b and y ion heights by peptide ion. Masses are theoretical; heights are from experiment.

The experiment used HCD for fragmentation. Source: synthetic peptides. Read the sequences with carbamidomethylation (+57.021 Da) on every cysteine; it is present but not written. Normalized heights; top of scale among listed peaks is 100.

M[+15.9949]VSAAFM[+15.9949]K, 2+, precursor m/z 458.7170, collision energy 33
147.113;62 "y1" / 247.111;49 "b2" / 294.148;72 "y2" / 334.143;17 "b3" / 385.199;3 "y7++" / 405.180;5 "b4"
441.217;75 "y3" / 512.254;43 "y4" / 583.291;24 "y5" / 670.323;100 "y6" / 769.391;20 "y7"

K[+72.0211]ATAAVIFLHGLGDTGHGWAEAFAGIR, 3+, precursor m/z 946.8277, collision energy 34
175.119;58 "y1" / 258.145;11 "b5++" / 272.160;73 "b2" / 288.203;12 "y2" / 345.224;14 "y3" / 373.208;72 "b3"
416.262;15 "y4" / 444.245;21 "b4" / 515.282;24 "b5" / 563.330;8 "y5" / 607.807;19 "y11++" / 614.351;15 "b6"
634.367;24 "y6" / 686.841;10 "y13++" / 763.410;25 "y7" / 834.447;44 "y8" / 857.918;56 "y17++" / 926.448;100 "y18++"
982.990;40 "y19++" / 1020.526;41 "y9" / 1056.524;53 "y20++" / 1077.548;93 "y10" / 1113.066;52 "y21++" / 1162.600;33 "y22++"
1198.119;35 "y23++" / 1214.607;27 "y11" / 1233.637;25 "y24++" / 1271.628;26 "y12" / 1284.161;28 "y25++" / 1319.680;12 "y26++"
1372.676;56 "y13" / 1487.703;16 "y14" / 1544.724;53 "y15" / 1657.808;23 "y16" / 1714.830;64 "y17" / 1851.889;31 "y18"
1964.973;11 "y19"

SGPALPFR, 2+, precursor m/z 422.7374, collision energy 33
145.061;6 "b2" / 175.119;53 "y1" / 242.114;14 "b3" / 313.151;8 "b4" / 322.187;2 "y2" / 350.711;20 "y6++"
419.240;100 "y3" / 426.235;1 "b5" / 532.324;51 "y4" / 603.361;73 "y5" / 700.414;21 "y6" / 757.436;2 "y7"

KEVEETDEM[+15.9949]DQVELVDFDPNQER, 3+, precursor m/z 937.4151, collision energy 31
175.119;39 "y1" / 258.145;3 "b2" / 304.162;22 "y2" / 322.162;8 "y5++" / 357.213;3 "b3" / 432.220;2 "y3"
486.256;9 "b4" / 546.263;4 "y4" / 554.229;2 "b9++" / 611.743;11 "b10++" / 615.298;11 "b5" / 643.316;100 "y5"
675.772;14 "b11++" / 716.346;10 "b6" / 725.306;11 "b12++" / 730.854;2 "y12++" / 758.343;17 "y6" / 789.827;12 "b13++"
831.373;9 "b7" / 846.369;3 "b14++" / 852.397;4 "y14++" / 895.904;1 "b15++" / 905.411;22 "y7" / 925.915;1 "y15++"
960.416;7 "b8" / 1020.438;48 "y8" / 1107.451;9 "b9" / 1119.506;25 "y9" / 1222.478;6 "b10" / 1232.591;17 "y10"
1350.537;15 "b11" / 1361.633;14 "y11" / 1449.605;2 "b12" / 1460.702;19 "y12" / 1578.648;1 "b13"